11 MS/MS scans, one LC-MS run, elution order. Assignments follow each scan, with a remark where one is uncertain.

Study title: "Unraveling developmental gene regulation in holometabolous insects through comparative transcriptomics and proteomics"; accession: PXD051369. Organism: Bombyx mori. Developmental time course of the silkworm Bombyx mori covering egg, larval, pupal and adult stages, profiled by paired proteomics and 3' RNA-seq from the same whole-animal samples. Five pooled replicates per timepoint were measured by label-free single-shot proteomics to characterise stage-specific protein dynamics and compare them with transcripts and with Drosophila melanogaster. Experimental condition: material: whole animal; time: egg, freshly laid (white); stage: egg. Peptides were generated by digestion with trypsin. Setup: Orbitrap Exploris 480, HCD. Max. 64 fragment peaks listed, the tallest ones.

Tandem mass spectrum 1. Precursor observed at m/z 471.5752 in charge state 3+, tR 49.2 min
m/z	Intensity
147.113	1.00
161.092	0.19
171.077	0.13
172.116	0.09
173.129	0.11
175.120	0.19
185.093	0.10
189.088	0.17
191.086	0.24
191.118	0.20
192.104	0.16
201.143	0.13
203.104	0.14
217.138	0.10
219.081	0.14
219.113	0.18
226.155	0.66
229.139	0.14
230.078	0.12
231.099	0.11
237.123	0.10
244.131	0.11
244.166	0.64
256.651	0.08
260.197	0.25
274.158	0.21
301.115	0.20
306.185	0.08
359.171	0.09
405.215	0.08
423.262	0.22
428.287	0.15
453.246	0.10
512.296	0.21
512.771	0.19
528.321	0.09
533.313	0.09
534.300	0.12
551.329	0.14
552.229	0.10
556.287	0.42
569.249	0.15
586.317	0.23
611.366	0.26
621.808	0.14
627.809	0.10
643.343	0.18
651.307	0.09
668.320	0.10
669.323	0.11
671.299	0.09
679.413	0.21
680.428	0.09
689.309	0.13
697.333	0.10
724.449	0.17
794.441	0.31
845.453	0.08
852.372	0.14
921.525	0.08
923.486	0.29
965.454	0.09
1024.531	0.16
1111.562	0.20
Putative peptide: [Carbamidomethyl]-IMSTEDKQYLK [moderate, 75%]
Fragment matches:
- 147.11: y1
- 556.29: y9++
- 794.44: y6
- 923.49: y7
- 260.20: y2
- 423.26: y3
- 679.41: y5
- 274.16: a2
- 1111.56: y9
- 512.77: y8++
- 1024.53: y8
- 621.81: y10++
- 534.30: y4-NH3
- 453.25: y7-H2O++
- 533.31: y4-H2O
- 405.22: int. QYL

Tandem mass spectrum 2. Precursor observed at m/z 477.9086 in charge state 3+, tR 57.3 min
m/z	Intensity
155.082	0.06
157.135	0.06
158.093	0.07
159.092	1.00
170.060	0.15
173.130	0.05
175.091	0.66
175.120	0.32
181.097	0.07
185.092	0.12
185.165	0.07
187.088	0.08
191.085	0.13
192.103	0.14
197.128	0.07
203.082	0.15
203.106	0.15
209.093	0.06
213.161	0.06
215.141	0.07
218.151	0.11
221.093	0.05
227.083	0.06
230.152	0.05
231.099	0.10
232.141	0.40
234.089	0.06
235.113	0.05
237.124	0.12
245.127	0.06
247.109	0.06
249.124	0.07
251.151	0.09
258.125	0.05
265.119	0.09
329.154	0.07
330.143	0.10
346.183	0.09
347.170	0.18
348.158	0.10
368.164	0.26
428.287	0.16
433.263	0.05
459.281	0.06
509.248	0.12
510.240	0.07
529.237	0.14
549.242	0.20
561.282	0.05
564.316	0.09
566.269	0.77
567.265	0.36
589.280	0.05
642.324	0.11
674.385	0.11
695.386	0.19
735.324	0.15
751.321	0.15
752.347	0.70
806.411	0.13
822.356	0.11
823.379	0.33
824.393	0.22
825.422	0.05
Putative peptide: YTTELENH[Oxidation]PLAK [low, 40%]
Fragment matches:
- 695.39: y6
- 428.29: y4
- 806.41: y7-H2O
- 237.12: a2
- 218.15: y2
- 348.16: b3-H2O
- 564.32: y5-NH3
- 265.12: b2
- 247.11: b2-H2O

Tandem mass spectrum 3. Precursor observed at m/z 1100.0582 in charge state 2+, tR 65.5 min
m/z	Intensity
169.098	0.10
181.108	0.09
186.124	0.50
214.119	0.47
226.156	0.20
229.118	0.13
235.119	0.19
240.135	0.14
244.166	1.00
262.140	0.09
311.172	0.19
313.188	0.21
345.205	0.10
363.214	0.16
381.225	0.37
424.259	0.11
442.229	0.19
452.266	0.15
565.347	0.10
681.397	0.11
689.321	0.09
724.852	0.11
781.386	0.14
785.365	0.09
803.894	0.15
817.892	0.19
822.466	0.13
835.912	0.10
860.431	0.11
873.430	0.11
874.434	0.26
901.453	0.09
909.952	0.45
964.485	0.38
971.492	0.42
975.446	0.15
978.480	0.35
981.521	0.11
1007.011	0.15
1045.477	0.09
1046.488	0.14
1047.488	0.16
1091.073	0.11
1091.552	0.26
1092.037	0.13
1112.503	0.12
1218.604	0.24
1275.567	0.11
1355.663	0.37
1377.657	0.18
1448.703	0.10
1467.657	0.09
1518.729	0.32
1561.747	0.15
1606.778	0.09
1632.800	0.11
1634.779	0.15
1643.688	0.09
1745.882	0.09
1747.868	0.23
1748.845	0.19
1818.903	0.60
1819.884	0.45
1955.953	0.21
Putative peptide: VSAPVNLYHSH[Carbamidomethyl]DAWLAHPK [moderate, 65%]; or VSAPVNLYHSHD[Carbamidomethyl]AWLAHPK [very low, 10%]
Fragment matches (top candidate):
- 244.17: y2
- 1818.90: b16
- 186.12: int. VN-CO
- 214.12: int. VN
- 909.95: b16++
- 971.49: y16++
- 964.49: b9-NH3
- 381.23: y3
- 1355.66: y11
- 978.48: b17++
- 1518.73: y12
- 1091.55: prec-NH3++
- 874.43: b15++
- 1218.60: y10
- 1747.87: b15
- 1955.95: b17
- 226.16: y2-H2O
- 235.12: int. HP
- 311.17: int. PVN
- 817.89: b14++
- 1377.66: b12
- 363.21: y3-H2O
- 1007.01: y17++
- 452.27: y4
- 1634.78: b14
- 240.14: b3-H2O
- 822.47: y7
- 424.26: int. PVNL
- 873.43: y14++
- 724.85: b13++
- 981.52: b9
- 681.40: b7
- 169.10: b2-H2O
- 565.35: y5
- 1448.70: b13
- 1606.78: a14

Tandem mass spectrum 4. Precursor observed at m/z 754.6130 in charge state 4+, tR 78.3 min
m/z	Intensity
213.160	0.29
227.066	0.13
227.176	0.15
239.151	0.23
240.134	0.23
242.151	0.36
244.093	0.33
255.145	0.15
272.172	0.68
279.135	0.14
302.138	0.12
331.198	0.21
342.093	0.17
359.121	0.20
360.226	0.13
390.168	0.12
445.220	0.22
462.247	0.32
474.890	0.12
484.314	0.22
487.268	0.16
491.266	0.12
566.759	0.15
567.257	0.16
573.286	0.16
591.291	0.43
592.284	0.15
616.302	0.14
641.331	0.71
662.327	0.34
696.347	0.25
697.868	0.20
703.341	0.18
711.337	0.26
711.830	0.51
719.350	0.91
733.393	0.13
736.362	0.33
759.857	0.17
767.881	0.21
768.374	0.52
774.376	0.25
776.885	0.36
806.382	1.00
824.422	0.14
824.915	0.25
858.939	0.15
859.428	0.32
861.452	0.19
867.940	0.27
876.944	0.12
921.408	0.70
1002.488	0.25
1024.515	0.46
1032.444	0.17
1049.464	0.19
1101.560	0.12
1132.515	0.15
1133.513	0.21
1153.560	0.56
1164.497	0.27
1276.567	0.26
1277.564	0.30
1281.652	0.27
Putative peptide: QKAEVYSHVHMELISVDQDSGAEW[Trp->Kynurenin]PR [low, 40%]
Fragment matches:
- 806.38: y7
- 719.35: y6
- 921.41: y8
- 272.17: y2
- 768.37: b13-NH3++
- 711.83: b12-NH3++
- 1024.52: b9-H2O
- 591.29: y4
- 776.89: b13++
- 662.33: y5
- 244.09: int. DQ
- 462.25: y3
- 867.94: b15-H2O++
- 1164.50: y10
- 711.34: b12-H2O++
- 824.92: b14-NH3++
- 239.15: b2-H2O
- 240.13: b2-NH3
- 445.22: y3-NH3
- 767.88: b13-H2O++
- 359.12: int. DQD
- 1049.46: y9
- 1032.44: y9-NH3
- 227.18: int. LI
- 255.15: y2-NH3
- 824.42: b14-H2O++
- 302.14: int. SVD
- 876.94: b15++

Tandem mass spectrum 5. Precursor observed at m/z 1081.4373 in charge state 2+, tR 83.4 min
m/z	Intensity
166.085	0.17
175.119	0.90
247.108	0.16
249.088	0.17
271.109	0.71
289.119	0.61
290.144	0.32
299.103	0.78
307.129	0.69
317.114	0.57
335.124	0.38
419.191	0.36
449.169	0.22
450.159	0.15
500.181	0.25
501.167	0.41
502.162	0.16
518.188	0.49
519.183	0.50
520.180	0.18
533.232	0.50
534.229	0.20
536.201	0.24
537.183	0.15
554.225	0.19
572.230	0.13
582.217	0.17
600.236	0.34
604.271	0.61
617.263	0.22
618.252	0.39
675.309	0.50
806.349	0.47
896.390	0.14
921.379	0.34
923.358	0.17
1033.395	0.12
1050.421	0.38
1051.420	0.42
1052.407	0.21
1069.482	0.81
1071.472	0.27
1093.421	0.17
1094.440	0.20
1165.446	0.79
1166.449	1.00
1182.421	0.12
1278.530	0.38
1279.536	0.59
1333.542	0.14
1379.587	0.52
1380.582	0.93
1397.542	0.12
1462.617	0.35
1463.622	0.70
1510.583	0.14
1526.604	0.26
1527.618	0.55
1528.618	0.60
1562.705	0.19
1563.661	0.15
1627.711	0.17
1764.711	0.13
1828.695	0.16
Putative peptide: [Carbamyl]-EYNSVM[Oxidation]TLDEDMAANEDR [moderate, 75%]
Fragment matches:
- 1166.45: y10 M+1
- 175.12: y1
- 1165.45: y10
- 604.27: y5
- 1279.54: y11 M+1
- 1379.59: y12
- 533.23: y4
- 519.18: b4-H2O
- 675.31: y6
- 806.35: y7
- 1051.42: y9 M+1
- 618.25: b5-H2O
- 1050.42: y9
- 1278.53: y11
- 419.19: y3
- 1462.62: y13-CH4SO
- 921.38: y8
- 290.14: y2
- 1526.60: y13
- 1094.44: b9-H2O
- 450.16: b3
- 1033.40: y9-NH3

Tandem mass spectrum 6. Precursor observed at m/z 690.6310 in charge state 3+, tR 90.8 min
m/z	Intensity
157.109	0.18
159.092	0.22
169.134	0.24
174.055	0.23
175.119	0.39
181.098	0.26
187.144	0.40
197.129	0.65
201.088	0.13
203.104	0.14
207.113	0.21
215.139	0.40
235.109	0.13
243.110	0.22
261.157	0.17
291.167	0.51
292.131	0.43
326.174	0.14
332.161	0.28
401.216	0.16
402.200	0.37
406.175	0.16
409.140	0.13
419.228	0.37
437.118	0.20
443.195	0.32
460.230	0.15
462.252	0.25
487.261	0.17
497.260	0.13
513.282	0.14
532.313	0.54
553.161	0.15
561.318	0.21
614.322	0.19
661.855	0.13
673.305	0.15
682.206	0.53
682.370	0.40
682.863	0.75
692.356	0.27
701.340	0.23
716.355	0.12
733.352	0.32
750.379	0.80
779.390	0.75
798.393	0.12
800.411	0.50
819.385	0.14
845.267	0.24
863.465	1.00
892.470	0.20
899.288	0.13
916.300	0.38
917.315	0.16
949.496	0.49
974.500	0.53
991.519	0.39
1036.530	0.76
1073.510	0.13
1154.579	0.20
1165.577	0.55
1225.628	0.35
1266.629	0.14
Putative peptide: M[Oxidation]NC[Carbamidomethyl]MEYAYQLW[Dioxidation]LQGSK [low, 45%]; or MNC[Carbamidomethyl]M[Oxidation]EYAYQLW[Dioxidation]LQGSK [low, 45%]
Fragment matches (top candidate):
- 863.47: y7
- 750.38: y6
- 532.31: y5
- 682.21: b5
- 974.50: y8-NH3
- 291.17: y3
- 991.52: y8
- 916.30: b7
- 419.23: y4
- 402.20: y4-NH3
- 1225.63: y10
- 733.35: y6-NH3
- 845.27: b6
- 159.09: immonium W
- 1154.58: y9
- 487.26: y8-H2O++
- 401.22: y4-H2O
- 553.16: b4
- 899.29: b7-NH3

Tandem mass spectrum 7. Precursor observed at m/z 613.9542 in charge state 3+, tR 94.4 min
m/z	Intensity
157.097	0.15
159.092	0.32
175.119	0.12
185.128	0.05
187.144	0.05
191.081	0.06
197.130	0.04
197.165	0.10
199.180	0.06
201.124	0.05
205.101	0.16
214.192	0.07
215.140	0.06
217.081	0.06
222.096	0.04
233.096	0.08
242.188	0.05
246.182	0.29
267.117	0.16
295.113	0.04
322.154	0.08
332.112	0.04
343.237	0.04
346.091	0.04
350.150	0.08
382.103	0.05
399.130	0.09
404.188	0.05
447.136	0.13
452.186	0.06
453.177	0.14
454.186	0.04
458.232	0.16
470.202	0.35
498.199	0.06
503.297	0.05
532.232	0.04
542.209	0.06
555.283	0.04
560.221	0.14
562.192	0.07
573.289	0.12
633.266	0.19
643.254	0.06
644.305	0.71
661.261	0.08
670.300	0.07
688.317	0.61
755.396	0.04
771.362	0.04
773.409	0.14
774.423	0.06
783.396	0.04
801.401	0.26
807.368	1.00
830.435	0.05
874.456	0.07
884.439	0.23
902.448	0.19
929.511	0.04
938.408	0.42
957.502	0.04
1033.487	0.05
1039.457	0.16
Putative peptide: KITDDDLTMYWD[Dehydrated]DVK [low, 45%]; or KITDDDLTMYWDD[Dehydrated]VK [low, 45%]
Fragment matches (top candidate):
- 807.37: y6
- 644.31: y5
- 688.32: b6
- 938.41: y7
- 159.09: immonium W
- 246.18: y2
- 801.40: b7
- 884.44: b8-H2O
- 902.45: b8
- 1039.46: y8
- 267.12: int. MY-CO
- 205.10: int. TM-CO
- 773.41: a7
- 447.14: int. TDDD
- 573.29: b5
- 399.13: int. WD[Dehydrated]D
- 350.15: int. YW
- 233.10: int. TM
- 322.15: int. YW-CO
- 562.19: int. YWD[Dehydrated]D
- 670.30: b6-H2O
- 214.19: a2
- 874.46: a8
- 217.08: int. TD
- 498.20: int. WD[Dehydrated]DV
- 215.14: int. IT
- 404.19: y6++
- 187.14: int. IT-CO
- 242.19: b2
- 1033.49: b9
- 783.40: b7-H2O
- 332.11: int. TDD
- 197.13: int. IT-H2O
- 295.11: int. MY
- 343.24: b3
- 555.28: b5-H2O
- 346.09: int. DDD

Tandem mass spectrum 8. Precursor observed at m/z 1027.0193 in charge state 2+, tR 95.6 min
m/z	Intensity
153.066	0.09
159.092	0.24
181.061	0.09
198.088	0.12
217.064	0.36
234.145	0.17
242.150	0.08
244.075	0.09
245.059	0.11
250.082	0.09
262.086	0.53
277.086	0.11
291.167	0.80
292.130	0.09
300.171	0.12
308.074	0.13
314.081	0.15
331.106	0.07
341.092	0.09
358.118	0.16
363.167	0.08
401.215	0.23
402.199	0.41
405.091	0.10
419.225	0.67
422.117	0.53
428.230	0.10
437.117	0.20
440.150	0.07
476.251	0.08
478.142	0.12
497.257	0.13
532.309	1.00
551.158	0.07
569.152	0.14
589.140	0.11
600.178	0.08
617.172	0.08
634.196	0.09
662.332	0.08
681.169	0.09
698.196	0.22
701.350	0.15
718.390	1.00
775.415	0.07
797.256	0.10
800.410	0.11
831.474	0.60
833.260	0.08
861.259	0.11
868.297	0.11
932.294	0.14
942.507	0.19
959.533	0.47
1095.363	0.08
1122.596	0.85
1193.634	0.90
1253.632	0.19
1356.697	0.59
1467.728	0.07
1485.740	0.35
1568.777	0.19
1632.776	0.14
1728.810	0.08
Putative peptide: unassigned

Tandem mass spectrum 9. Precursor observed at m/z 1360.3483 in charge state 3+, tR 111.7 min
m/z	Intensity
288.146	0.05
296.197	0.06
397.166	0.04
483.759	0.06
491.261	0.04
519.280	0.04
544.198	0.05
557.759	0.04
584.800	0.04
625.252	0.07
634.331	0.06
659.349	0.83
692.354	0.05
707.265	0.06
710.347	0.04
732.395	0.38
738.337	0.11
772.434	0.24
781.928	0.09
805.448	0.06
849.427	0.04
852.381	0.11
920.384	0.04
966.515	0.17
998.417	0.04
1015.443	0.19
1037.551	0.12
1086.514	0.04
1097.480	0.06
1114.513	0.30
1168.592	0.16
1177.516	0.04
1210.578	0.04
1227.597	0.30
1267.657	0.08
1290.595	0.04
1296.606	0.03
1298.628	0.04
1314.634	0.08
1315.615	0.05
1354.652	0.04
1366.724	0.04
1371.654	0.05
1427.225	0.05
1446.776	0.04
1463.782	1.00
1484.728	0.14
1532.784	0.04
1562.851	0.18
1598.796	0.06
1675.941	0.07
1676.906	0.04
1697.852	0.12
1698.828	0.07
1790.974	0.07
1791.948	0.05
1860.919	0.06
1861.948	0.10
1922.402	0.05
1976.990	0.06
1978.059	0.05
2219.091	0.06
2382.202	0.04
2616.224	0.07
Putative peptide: HVC[Carbamidomethyl]NNLNYVISGINVYNQDADIVPVVMAH[Carbamidomethyl]LPAGTSAR [high, 90%]
Calculated monoisotopic mass: 4078.0153 Da | Error: +1.9 ppm | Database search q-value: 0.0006 | Order not shown by the fragments: H1-C3, N14-V15, N17-A20, P31-A32, G33-R37
Fragment matches:
- 1463.78: y14
- 659.35: y7
- 732.40: y14++
- 1114.51: b9
- 1227.60: b10
- 772.43: y8
- 1015.44: b8
- 1562.85: y15
- 966.52: y9
- 1168.59: y11
- 1484.73: b13
- 1697.85: b15
- 1037.55: y10
- 852.38: b7
- 738.34: b6
- 781.93: y15++
- 1267.66: y12
- 1314.63: b11
- 1675.94: y16
- 1790.97: y17
- 625.25: b5
- 634.33: y12++
- 296.20: int. VPV
- 1097.48: b9-NH3
- 1860.92: b16
- 483.76: y9++
- 692.35: int. PVVMAH[Carbamidomethyl]
- 1371.65: b12
- 849.43: b15++
- 557.76: b9++
- 998.42: b8-NH3
- 1210.58: b10-NH3
- 397.17: b3
- 584.80: y11++
- 1366.72: y13
- 491.26: y5
- 710.35: a6
- 1086.51: a9
- 2382.20: y22
- 519.28: y10++

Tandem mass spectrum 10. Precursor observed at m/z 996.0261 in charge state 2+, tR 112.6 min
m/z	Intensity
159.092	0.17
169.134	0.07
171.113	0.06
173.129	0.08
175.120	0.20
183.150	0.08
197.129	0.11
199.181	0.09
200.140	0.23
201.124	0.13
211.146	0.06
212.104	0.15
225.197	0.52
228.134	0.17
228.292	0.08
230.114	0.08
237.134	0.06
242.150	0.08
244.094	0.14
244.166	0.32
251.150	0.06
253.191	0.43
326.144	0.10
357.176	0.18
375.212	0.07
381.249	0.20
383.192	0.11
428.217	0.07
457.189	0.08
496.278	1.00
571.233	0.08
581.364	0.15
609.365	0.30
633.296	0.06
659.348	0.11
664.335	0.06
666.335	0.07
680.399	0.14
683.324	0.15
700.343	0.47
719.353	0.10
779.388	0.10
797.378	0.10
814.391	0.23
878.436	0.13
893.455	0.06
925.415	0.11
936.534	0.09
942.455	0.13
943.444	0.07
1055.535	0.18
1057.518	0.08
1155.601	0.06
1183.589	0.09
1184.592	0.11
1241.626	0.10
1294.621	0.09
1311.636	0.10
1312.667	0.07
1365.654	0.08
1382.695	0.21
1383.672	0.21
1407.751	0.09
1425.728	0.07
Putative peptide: [Delta:H(2)C(2)]-ILQDIAQQLQNPNNMPK [high, 90%]
Calculated monoisotopic mass: 1990.0306 Da | Error: +3.5 ppm | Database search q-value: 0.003 | Order not shown by the fragments: I1-L2, P12-N14, P16-K17
Fragment matches:
- 496.28: b4
- 225.20: a2
- 700.34: y6
- 253.19: b2
- 244.17: y2
- 609.37: b5
- 814.39: y7
- 1382.70: y12
- 381.25: b3
- 357.18: int. LQD
- 1055.54: y9
- 581.36: a5
- 212.10: int. NP
- 683.32: y6-NH3
- 680.40: b6
- 244.09: int. QD
- 942.46: y8
- 925.42: y8-NH3
- 1184.59: y10 M+1
- 1311.64: y11
- 797.38: y14-NH3++
- 326.14: int. NPN
- 1294.62: y11-NH3
- 1183.59: y10
- 242.15: int. LQ
- 1365.65: y12-NH3
- 457.19: int. PNNM
- 375.21: y3
- 428.22: int. QDIA

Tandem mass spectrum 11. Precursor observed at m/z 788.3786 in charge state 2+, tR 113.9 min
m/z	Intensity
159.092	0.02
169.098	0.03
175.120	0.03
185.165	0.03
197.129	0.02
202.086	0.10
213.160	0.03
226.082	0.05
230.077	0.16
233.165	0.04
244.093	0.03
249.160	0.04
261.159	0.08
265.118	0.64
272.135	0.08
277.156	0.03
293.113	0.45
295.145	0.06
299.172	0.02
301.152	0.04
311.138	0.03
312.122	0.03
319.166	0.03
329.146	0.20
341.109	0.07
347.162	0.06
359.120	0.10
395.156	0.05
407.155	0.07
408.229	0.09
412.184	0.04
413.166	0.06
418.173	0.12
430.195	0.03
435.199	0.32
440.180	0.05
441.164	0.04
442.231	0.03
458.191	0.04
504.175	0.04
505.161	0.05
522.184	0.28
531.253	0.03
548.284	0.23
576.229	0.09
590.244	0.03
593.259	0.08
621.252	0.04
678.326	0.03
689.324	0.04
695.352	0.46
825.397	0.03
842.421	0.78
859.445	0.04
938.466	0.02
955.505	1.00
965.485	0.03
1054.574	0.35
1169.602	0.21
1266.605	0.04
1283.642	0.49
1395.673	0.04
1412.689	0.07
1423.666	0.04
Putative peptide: YENDVLFFIYN[Ammonia-loss]R [moderate, 75%]
Fragment matches:
- 955.51: y7
- 842.42: y6
- 265.12: a2
- 1283.64: y10
- 695.35: y5
- 293.11: b2
- 1054.57: y8
- 435.20: y3
- 522.18: b4
- 548.28: y4
- 1169.60: y9
- 329.15: int. NDV
- 230.08: int. ND
- 418.17: y3-NH3
- 359.12: int. END
- 408.23: int. LFF
- 593.26: a5
- 261.16: int. LF
- 272.14: y2
- 341.11: int. END-H2O
- 1412.69: y11
- 407.16: b3
- 295.15: int. FF
- 226.08: int. EN-H2O
- 505.16: b4-NH3
- 249.16: int. IY-CO
- 458.19: int. ENDV
- 504.18: b4-H2O
- 621.25: b5
- 233.17: int. LF-CO
- 442.23: int. NDVL
- 175.12: y1
- 678.33: y5-NH3
- 531.25: y4-NH3
- 213.16: int. VL
- 825.40: y6-NH3
- 277.16: int. IY
- 185.17: int. VL-CO
- 244.09: int. EN